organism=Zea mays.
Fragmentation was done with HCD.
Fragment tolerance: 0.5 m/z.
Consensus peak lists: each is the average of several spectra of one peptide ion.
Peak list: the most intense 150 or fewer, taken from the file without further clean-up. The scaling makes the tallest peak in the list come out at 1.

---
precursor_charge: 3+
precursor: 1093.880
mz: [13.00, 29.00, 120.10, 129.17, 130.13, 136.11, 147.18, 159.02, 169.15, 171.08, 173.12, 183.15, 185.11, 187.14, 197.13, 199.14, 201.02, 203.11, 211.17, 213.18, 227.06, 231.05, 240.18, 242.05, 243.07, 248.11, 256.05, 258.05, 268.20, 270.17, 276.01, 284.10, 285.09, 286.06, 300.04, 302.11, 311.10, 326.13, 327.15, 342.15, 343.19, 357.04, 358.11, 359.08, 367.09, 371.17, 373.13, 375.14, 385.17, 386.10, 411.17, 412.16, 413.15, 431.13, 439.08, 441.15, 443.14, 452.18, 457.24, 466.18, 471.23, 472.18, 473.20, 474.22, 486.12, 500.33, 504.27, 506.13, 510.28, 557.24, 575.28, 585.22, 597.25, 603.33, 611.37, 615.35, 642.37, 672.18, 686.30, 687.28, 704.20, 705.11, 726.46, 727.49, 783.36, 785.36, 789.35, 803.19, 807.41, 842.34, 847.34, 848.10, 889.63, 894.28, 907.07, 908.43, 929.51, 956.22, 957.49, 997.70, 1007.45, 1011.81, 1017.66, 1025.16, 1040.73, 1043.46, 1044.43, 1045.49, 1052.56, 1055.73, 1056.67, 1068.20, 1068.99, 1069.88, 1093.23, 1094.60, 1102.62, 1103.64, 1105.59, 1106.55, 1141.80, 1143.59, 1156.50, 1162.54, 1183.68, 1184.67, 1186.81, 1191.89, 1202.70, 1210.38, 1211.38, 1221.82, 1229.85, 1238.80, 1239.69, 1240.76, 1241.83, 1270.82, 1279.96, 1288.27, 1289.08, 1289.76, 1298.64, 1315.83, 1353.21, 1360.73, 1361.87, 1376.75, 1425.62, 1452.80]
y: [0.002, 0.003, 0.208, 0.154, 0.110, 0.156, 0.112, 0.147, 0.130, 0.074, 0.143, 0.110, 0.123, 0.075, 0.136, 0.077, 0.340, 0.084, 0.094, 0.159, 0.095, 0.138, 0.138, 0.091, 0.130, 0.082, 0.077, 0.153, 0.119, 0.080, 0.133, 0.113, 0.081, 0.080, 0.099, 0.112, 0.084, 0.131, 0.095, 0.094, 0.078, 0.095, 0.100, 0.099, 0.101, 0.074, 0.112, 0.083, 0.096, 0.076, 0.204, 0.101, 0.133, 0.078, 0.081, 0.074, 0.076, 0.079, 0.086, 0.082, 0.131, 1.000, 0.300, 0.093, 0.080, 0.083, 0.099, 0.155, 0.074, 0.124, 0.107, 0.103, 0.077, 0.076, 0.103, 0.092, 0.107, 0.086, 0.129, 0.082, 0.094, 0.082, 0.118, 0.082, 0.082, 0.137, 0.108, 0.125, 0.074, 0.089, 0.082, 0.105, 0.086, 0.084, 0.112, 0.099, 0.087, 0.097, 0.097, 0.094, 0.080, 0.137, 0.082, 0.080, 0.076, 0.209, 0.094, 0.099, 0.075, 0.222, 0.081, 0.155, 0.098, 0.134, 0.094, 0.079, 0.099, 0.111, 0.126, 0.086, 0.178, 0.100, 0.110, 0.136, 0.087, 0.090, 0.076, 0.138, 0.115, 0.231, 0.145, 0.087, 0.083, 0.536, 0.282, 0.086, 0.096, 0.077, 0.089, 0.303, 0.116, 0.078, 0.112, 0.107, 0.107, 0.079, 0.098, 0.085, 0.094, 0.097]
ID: AETESGEVGPLVTEADIQ[+0.9840]HIVSSWTGIPVEK (secure, 99%)
Calculated monoisotopic mass: 3278.6194 Da
Peak annotations: 147.18 y_1, 159.02 W immonium, 173.12 a_2, 201.02 b_2, 276.01 y_2, 302.11 b_3, 375.14 y_3, 413.15 b_4-H2O, 431.13 b_4, 472.18 y_4, 473.20 y_4 isotope, 557.24 b_6-H2O, 575.28 b_6, 585.22 y_5, 642.37 y_6, 686.30 b_7-H2O, 704.20 b_7, 785.36 b_8-H2O, 842.34 b_9-H2O, 848.10 y_15++, 929.51 y_8, 957.49 b_10, 1052.56 b_11-H2O, 1103.64 y_10, 1105.59 y_20++, 1184.67 y_11-H2O, 1202.70 y_11, 1238.80 y_23++, 1270.82 b_13, 1288.27 y_24++, 1315.83 y_12, 1353.21 y_25++, 1452.80 y_13